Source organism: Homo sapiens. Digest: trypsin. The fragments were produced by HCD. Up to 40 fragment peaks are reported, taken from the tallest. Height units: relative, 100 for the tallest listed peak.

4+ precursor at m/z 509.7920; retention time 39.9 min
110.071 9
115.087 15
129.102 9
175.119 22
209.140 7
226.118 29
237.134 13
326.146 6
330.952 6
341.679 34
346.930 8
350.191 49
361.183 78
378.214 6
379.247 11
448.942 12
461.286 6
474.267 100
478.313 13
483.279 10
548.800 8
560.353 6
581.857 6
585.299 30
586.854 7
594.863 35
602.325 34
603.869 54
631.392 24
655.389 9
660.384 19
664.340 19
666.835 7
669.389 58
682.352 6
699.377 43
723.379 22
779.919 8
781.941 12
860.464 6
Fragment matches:
mz,ion
110.071,immonium H
175.119,y1
209.140,internal-HV-CO
226.118,internal-PQ
237.134,internal-HV
341.679,y6-NH3(2+)
350.191,y6(2+)
361.183,y3
379.247,b3
461.286,b4-NH3
474.267,y4
478.313,b4
560.353,b10(2+)
585.299,y5-NH3
594.863,b11-H2O(2+)
602.325,y5
603.869,b11(2+)
660.384,b12-H2O(2+)
666.835,y12(2+)
669.389,b12(2+)
682.352,y6-NH3
699.377,y6
723.379,y13(2+)
779.919,y14(2+)
781.941,b14(2+)
First choice: KIHVILARSTSMPQLGER, confident, 99%
PTMs: none; Formula: C88H154N28O25S; Mass error: +1.4 ppm; Share of listed intensity explained: 83%; Cleavages seen: 11 of 17; Protein: Phosphatidylcholine transfer protein (PCTP, Q9UKL6); Species: Homo sapiens